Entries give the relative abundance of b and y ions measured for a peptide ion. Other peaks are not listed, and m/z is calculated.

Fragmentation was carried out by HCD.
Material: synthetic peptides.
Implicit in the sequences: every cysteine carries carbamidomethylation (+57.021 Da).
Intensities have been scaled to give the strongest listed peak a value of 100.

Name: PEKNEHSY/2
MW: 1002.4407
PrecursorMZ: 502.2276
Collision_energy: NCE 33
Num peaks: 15
182.081 33 y1+
227.103 60 b2+
269.113 65 y2+
368.175 49 b6++
389.180 22 y6++
406.172 40 y3+
411.691 72 b7++
453.701 5 y7++
469.241 9 b4+
535.215 10 y4+
598.283 12 b5+
649.258 37 y5+
735.342 35 b6+
777.353 100 y6+
906.395 76 y7+

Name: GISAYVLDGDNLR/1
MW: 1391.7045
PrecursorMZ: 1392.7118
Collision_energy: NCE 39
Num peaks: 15
171.113 8 b2+
175.119 51 y1+
258.145 14 b3+
288.203 13 y2+
329.182 12 b4+
402.246 80 y3+
492.245 8 b5+
517.273 4 y4+
574.294 100 y5+
591.314 4 b6+
689.321 6 y6+
802.405 2 y7+
901.474 2 y8+
1064.537 1 y9+
1135.574 2 y10+

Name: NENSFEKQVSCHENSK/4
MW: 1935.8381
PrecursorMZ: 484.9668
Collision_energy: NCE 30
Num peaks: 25
147.113 51 y1+
234.145 22 y2+
244.093 24 b2+
307.648 8 y5++
348.188 24 y3+
363.498 6 y9+++
387.664 25 y6++
406.196 36 y10+++
431.180 100 y7++
449.210 8 y11+++
477.230 52 y4+
480.714 81 y8++
498.233 36 y12+++
527.244 93 y13+++
544.743 22 y9++
565.258 43 y14+++
608.272 24 y15+++
608.791 29 y10++
614.289 59 y5+
673.312 38 y11++
746.846 39 y12++
774.320 23 y6+
790.362 31 y13++
861.352 41 y7+
960.420 7 y8+

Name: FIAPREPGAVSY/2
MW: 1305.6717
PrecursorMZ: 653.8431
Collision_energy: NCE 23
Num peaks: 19
182.081 27 y1+
261.160 50 b2+
269.113 99 y2+
332.197 27 b3+
368.182 10 y3+
470.256 11 b9++
488.248 11 y9++
519.790 21 b10++
523.767 24 y10++
563.306 29 b11++
593.293 10 y6+
714.393 13 b6+
868.468 3 b8+
878.437 3 y8+
939.505 37 b9+
975.489 53 y9+
1038.573 100 b10+
1046.526 55 y10+
1125.605 17 b11+

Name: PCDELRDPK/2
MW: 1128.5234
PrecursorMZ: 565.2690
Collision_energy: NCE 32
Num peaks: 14
147.113 9 y1+
244.166 91 y2+
258.091 6 b2+
373.118 3 b3+
443.690 5 b7++
502.160 2 b4+
515.294 2 y4+
516.743 2 y8++
628.378 3 y5+
757.420 4 y6+
771.345 2 b6+
872.447 12 y7+
886.372 100 b7+
1032.478 12 y8+

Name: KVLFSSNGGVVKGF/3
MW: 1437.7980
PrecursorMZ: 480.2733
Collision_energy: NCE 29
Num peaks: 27
166.086 30 y1+
223.108 6 y2+
225.639 6 y4++
228.171 26 b2+
275.173 11 y5++
288.181 1 b5++
303.684 2 y6++
332.195 3 y7++
341.255 12 b3+
351.203 31 y3+
389.216 6 y8++
417.229 12 b8++
445.740 2 b9++
450.271 100 y4+
488.323 13 b4+
495.274 3 b10++
549.340 16 y5+
575.355 9 b5+
606.361 14 y6+
637.367 4 b13++
662.387 14 b6+
663.382 24 y7+
776.430 5 b7+
777.425 4 y8+
833.452 3 b8+
890.473 10 b9+
989.541 3 b10+

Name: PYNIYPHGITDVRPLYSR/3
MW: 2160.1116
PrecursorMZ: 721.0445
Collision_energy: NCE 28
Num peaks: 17
175.119 2 y1+
261.123 11 b2+
375.166 30 b3+
445.764 51 y7++
488.250 15 b4+
635.351 3 y5+
638.854 5 y11++
651.314 8 b5+
707.383 7 y12++
755.910 100 y13++
837.442 51 y14++
885.425 1 b7+
890.521 7 y7+
893.984 15 y15++
951.005 30 y16++
1032.537 9 y17++
1271.605 8 b11+

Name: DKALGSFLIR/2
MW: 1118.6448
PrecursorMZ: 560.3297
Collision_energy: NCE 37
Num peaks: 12
175.119 27 y1+
244.129 23 b2+
288.203 4 y2+
315.166 23 b3+
401.287 4 y3+
428.250 4 b4+
502.816 4 y9++
548.355 7 y4+
635.388 12 y5+
692.409 82 y6+
805.493 75 y7+
876.530 100 y8+

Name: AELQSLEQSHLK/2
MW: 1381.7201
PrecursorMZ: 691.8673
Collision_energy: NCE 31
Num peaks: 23
147.113 9 y1+
201.087 71 b2+
260.197 10 y2+
314.171 22 b3+
371.198 3 y6++
397.256 12 y3+
442.230 4 b4+
471.256 1 y8++
484.288 18 y4+
529.262 5 b5+
535.285 9 y9++
591.828 18 y10++
612.346 18 y5+
642.346 2 b6+
656.349 2 y11++
741.389 37 y6+
771.388 2 b7+
854.473 30 y7+
941.505 100 y8+
1069.564 24 y9+
1123.538 2 b10+
1182.648 14 y10+
1236.622 2 b11+

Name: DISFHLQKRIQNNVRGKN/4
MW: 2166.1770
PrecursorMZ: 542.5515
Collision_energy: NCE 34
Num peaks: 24
133.061 26 y1+
229.118 29 b2+
316.150 9 b3+
318.177 1 y3+
400.230 1 y10+++
474.278 4 y4+
485.615 3 y12+++
494.272 1 b12+++
523.310 16 y13+++
532.286 1 b13+++
563.312 27 b9++
568.996 72 y14+++
599.842 8 y10++
618.019 21 y15+++
636.350 5 b16+++
647.029 100 y16+++
663.889 7 y11++
679.048 4 b17+++
684.724 1 y17+++
687.390 1 y6+
727.919 15 y12++
784.461 22 y13++
801.433 2 y7+
852.990 8 y14++